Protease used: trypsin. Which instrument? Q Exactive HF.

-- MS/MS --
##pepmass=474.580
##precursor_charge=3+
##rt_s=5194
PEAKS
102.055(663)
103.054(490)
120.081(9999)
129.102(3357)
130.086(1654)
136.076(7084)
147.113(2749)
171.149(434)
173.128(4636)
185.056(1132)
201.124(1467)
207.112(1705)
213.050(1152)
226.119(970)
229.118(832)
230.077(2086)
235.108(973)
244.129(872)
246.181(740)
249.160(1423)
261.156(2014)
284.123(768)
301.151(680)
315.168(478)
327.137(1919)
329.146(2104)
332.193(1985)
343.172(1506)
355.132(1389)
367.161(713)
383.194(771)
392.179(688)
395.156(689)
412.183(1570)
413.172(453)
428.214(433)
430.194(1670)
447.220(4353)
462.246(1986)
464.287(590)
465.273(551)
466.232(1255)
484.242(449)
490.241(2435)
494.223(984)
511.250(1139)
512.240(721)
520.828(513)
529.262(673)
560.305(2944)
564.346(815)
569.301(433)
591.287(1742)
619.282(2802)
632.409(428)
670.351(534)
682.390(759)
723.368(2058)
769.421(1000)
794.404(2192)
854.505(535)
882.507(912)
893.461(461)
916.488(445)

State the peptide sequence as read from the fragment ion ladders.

For the precursor at m/z 474.580 in charge state 3+, the neutral mass is 1420.718 Da.

y ladder (C-terminus first), start = water + proton (19.018):
y1 147.113: +128.095 = K
y2 261.156: +114.043 = N
y3 332.193: +71.037 = A
y4 447.220: +115.027 = D
y5 560.305: +113.085 = L/I
y6 723.368: +163.063 = Y
y7 794.404: +71.036 = A
The last y ion falls 627.32 short of MH+, which corresponds to an unresolved gap

The b series is read from the N-terminus and starts from a proton (1.007):
b2 201.124: +200.117 = perhaps L/I + S, or T + V (order unknown)
b3 315.168: +114.044 = N
b4 430.194: +115.026 = D
b5 529.262: +99.068 = V

Joining the ladders at b 529.262 and y 794.404: 99.07 = V

These steps get as far as [200.117]NDVVAYLDANK, leaving the gaps open. Mass does not tell L from I, so L stands for either.

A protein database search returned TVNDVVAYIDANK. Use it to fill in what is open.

200.117: TV, 200.116 by calculation
Total: 1420.720 Da calculated, 1420.718 Da from the precursor.

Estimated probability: 0.99
Peak assignments: 129.10 is y1-H2O, 130.09 is y1-NH3, 136.08 is Imm-Y, 147.11 is y1, 173.13 is a2, 201.12 is b2, 207.11 is internal-AY-CO, 229.12 is internal-ID, 230.08 is internal-ND, 235.11 is internal-AY, 244.13 is y2-NH3, 261.16 is y2, 315.17 is b3, 329.15 is internal-VND, 332.19 is y3, 392.18 is internal-YID, 412.18 is b4-H2O, 413.17 is b4-NH3, 428.21 is internal-VNDV, 430.19 is b4, 447.22 is y4, 511.25 is b5-H2O, 512.24 is b5-NH3, 529.26 is b5, 560.31 is y5, 723.37 is y6, 794.40 is y7